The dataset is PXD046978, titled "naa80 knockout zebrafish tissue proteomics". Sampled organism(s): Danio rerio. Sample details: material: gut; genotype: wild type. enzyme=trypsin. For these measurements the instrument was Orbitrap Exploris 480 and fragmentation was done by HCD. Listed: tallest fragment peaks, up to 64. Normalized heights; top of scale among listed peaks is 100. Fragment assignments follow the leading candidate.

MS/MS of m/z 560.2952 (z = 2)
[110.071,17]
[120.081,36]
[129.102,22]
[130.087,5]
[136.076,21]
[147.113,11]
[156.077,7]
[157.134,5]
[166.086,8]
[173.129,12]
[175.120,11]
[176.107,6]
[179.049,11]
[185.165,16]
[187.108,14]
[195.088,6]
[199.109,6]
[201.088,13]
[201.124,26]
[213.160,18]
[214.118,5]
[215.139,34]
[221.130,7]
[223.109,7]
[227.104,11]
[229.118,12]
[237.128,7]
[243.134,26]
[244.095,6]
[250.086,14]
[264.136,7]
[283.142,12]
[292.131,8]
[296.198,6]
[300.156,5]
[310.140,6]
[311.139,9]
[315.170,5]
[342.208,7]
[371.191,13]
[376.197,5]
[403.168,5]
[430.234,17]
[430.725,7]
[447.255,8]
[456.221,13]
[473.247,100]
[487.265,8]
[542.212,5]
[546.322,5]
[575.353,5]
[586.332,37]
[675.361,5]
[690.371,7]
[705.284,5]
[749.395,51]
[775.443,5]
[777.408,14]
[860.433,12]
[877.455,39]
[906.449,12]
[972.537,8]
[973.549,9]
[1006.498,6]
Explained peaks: 136.076: immonium Y; 175.120: y1; 215.139: a2; 237.128: y4++; 243.134: b2; 264.136: internal-QY-CO; 292.131: internal-QY; 371.191: b3; 376.197: y3; 456.221: y4-NH3; 473.247: y4; 586.332: y5; 749.395: y6; 860.433: y7-NH3; 877.455: y7; 1006.498: y8
Likeliest peptide: LEQYLPSNR - confident
Formula: C49H78N14O16; Calculated mass: 1118.5720 Da; Mass error: +3.4 ppm; Share of listed intensity explained: 45%; Bond coverage: 7 of 8; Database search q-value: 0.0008; Order not fixed by the main ion series: S7-N8
Likely interfering peptide: GGVESDLTVSR (2+), giving 214.118: b3; 575.353: y5; 777.408: y7; 906.449: y8